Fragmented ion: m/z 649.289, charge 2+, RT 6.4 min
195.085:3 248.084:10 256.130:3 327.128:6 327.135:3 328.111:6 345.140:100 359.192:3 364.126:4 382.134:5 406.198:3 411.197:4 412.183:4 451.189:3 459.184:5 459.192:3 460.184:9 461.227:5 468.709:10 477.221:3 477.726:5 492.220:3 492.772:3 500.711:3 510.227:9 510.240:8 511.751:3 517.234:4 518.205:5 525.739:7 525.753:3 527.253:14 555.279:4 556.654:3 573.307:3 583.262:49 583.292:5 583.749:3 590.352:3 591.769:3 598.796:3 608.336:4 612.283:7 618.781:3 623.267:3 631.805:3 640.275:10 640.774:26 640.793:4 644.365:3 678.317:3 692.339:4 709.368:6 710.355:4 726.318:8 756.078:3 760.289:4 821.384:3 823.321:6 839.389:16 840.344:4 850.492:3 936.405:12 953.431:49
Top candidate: DEHKTDLNPDN
Match probability: 0.99
Modified residues: none
Molecular formula: C52H80N16O23
Cleavages seen: 9 of 10
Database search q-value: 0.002
Explained peaks: 248.084 = y2; 327.128 = y3-H2O; 328.111 = y3-NH3; 345.140 = y3; 364.126 = b3-H2O; 382.134 = b3; 411.197 = b7-H2O 2+; 459.184 = y4; 468.709 = b8-NH3 2+; 477.221 = b8 2+; 492.220 = b4-H2O; 510.227 = b4; 517.234 = b9-NH3 2+; 525.753 = b9 2+; 527.253 = y9 2+; 583.262 = b10 2+; 591.769 = y10 2+; 640.275 = prec-H2O 2+; 640.774 = prec-NH3 2+; 726.318 = b6; 821.384 = b7-H2O; 839.389 = b7; 936.405 = b8-NH3; 953.431 = b8

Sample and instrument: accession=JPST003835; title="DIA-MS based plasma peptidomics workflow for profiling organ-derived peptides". Sample source (organism): Mus musculus. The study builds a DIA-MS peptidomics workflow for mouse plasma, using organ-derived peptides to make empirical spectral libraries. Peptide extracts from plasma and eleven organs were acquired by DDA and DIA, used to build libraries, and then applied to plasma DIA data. Experimental condition: material: cerebellum; extract: endogenous peptide extract. No protease was used to prepare these peptides. The mass spectrometer used for acquisition was timsTOF HT.